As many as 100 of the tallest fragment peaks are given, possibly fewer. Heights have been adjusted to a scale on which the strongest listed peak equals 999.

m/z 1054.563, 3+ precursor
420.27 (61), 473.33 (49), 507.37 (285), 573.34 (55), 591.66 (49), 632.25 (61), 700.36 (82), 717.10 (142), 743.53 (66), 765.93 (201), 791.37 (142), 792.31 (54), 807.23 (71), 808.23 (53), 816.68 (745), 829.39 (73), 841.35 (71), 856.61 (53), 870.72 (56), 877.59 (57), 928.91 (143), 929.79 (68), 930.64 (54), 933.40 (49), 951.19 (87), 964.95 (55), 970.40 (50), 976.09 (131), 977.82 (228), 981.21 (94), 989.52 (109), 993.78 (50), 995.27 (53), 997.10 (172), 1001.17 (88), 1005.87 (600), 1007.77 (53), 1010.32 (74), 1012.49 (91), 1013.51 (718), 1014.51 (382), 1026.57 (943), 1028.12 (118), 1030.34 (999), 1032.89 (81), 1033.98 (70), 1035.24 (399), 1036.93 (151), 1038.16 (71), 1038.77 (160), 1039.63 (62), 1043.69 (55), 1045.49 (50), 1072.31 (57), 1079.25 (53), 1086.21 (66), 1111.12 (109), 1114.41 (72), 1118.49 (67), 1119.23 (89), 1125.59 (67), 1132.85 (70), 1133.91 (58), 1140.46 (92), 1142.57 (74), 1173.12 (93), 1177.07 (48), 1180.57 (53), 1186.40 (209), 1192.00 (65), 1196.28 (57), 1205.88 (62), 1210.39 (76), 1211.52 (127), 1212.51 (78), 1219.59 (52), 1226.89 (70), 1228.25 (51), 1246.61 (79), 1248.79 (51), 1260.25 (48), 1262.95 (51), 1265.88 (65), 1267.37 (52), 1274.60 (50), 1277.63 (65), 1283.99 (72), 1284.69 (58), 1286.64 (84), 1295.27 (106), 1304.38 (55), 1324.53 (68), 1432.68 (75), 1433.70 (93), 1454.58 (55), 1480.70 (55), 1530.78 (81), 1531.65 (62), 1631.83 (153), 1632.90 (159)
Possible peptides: {"(tmt)-EVDK(tmt)T(ph)PPPQPPLISSMDSISQK(tmt)": "99%"}
Mods: a TMT 6/10/11-plex tag on the N-terminus, a TMT 6/10/11-plex tag on K4, phosphorylation on T5 and a TMT 6/10/11-plex tag on K22
Elemental formula: C128[13C]12H233N29[15N]3O45PS
Backbone bonds with an ion: 7 of 21
Protein's organism: Homo sapiens
Peak identities: y13++ 816.68; b5-H3PO4 1013.51; b5-H3PO4 M+1 1014.51; b5-H3PO4++ 507.37; y16++ 977.82; b17++ 1186.40; b9++ or b10-H3PO4++ 765.93; y13 M+1 1632.90; y13 1631.83; y15++ 928.91; b9-H3PO4++ 717.10; y5 791.37; b13++ 976.09; y9 1211.52; y19++ 1295.27; b9 1530.78; y9 M+1 1212.51; b9-H3PO4 1432.68; y10 1324.53; b9 M+1 1531.65; b12-H3PO4++ 870.72; y5 M+1 792.31; b14-H3PO4++ 970.40

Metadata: Species: Homo sapiens. Recorded for this sample: strain: HEK293T; material: cells; extract: phosphopeptide enrichment (Fe-NTA); fraction: 6. Cleavage enzyme: trypsin. MS/MS on Orbitrap Fusion Lumos, fragmentation by CID. Low-resolution MS/MS; allow 0.5 m/z on fragment masses.